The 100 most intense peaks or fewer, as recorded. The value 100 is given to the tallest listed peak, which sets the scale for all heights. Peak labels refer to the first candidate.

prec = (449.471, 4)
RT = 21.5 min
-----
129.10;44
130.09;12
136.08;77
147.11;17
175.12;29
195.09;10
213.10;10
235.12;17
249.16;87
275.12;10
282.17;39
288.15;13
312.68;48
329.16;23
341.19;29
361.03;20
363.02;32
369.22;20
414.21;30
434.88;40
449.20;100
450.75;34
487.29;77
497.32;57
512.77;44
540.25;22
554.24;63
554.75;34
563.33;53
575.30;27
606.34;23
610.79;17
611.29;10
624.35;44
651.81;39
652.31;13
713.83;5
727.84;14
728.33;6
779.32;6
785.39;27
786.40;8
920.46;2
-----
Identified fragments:
| m/z | ion |
|---|---|
| 147.11 | y1 |
| 341.19 | y3 |
| 575.30 | y5 |
| 288.15 | y5²⁺ |
| 329.16 | b3 |
| 554.24 | b9²⁺ |
| 610.79 | b10²⁺ |
| 727.84 | b12²⁺ |
| 129.10 | y1-H2O |
| 130.09 | y1-NH3 |
| 136.08 | Imm-Y |
| 554.75 | b9²⁺ iso1 |
| 611.29 | b10²⁺ iso1 |
What it could be:
1. GRDYRDNTELPHHGK (90%)
PTMs: none
Source protein: Phosphatidylinositol 3,4,5-trisphosphate 5-phosphatase 1 (Inpp5d, Q9ES52)

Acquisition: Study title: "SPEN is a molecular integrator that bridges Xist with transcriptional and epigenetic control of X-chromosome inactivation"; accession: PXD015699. Organism: Mus musculus. The digesting enzyme was trypsin. These are HCD spectra acquired on Q Exactive HF-X.